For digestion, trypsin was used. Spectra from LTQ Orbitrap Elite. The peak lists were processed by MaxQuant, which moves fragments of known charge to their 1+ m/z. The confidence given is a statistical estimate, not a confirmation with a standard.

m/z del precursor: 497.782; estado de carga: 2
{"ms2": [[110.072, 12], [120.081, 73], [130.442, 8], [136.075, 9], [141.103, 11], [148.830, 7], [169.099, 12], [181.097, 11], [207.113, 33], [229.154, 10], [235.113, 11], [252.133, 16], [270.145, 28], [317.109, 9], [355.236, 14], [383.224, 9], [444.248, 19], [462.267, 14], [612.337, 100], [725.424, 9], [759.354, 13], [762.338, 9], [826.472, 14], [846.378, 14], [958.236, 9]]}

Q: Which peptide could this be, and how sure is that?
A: APTIPAPAEK
Confidence: 99%
Runners-up: none

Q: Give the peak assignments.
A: 141.103 -> a2 | 169.099 -> b2 | 252.133 -> b3-H2O | 270.145 -> b3 | 444.248 -> y4 | 462.267 -> y9++ | 612.337 -> y6 | 725.424 -> y7 | 826.472 -> y8

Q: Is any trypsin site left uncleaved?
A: No missed sites.

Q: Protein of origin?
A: Histone H1.3 (H1-3, P16402), residues 8 to 17.